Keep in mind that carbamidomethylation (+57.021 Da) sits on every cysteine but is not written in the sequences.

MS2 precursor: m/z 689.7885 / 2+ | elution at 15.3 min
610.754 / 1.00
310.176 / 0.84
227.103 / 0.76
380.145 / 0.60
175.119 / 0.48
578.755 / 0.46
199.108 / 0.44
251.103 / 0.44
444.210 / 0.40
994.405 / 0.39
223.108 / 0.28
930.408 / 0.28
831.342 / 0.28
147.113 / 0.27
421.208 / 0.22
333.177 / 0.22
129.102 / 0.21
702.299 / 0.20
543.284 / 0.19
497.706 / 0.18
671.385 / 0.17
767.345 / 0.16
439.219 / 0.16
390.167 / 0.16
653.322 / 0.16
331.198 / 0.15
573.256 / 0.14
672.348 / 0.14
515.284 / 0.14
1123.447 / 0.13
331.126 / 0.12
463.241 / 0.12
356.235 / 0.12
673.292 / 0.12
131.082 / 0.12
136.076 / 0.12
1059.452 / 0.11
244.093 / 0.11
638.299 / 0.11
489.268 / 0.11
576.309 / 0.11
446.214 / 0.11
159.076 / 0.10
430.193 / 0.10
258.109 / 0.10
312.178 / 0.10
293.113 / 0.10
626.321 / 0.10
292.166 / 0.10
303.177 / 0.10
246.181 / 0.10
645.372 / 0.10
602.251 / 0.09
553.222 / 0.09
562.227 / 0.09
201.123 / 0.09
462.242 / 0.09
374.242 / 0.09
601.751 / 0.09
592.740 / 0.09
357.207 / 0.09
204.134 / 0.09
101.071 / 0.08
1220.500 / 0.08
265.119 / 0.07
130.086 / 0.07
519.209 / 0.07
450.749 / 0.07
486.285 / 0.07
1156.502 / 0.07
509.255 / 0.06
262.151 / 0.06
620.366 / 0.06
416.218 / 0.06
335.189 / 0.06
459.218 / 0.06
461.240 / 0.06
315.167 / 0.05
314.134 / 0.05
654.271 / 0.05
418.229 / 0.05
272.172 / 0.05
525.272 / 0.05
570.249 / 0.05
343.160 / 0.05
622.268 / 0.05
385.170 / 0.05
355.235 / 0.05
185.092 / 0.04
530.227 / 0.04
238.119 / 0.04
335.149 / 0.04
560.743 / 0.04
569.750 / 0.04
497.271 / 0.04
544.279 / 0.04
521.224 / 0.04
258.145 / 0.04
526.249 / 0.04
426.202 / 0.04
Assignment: ASPEYEENM(+15.99)HR
Confidence in the match: 0.99
Competing matches: none found
Chemical formula: C56H83N17O22S | Monoisotopic mass: 1377.5619 Da | Mass error: +0.4 ppm | Cleavages seen: 10 of 10 | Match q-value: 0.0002 | Source protein: Endoplasmic reticulum resident protein 27 (ERP27, Q96DN0) | Residues: 171-181 | Species: Homo sapiens | Precursor neutral mass: 1377.562 Da | Residues the ladder does not order: none
Annotation: 131.082 a2, 136.076 imm Y, 159.076 b2, 175.119 y1, 238.119 b3-H2O, 312.178 y2, 314.134 internal-SPE, 385.170 b4, 390.167 internal-PEY, 459.218 y3, 497.706 y7²⁺, 509.255 y4-CH4SO, 519.209 internal-PEYE, 530.227 b5-H2O, 553.222 y8-H2O²⁺, 562.227 y8²⁺, 573.256 y4, 578.755 y9-CH4SO²⁺, 601.751 y9-H2O²⁺, 602.251 y9-H2O²⁺+i, 610.754 y9²⁺, 622.268 y10-CH4SO²⁺, 638.299 y5-CH4SO, 654.271 y10²⁺, 702.299 y5, 767.345 y6-CH4SO, 831.342 y6, 930.408 y7-CH4SO, 994.405 y7, 1059.452 y8-CH4SO, 1123.447 y8, 1156.502 y9-CH4SO, 1220.500 y9

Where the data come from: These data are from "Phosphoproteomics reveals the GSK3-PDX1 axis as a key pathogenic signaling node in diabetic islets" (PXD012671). The study covers Homo sapiens and Mus musculus. Conditions of this sample: material: pancreatic islets. The proteins underwent trypsin digestion. Mass spectrometer: Q Exactive. Fragmentation method: HCD.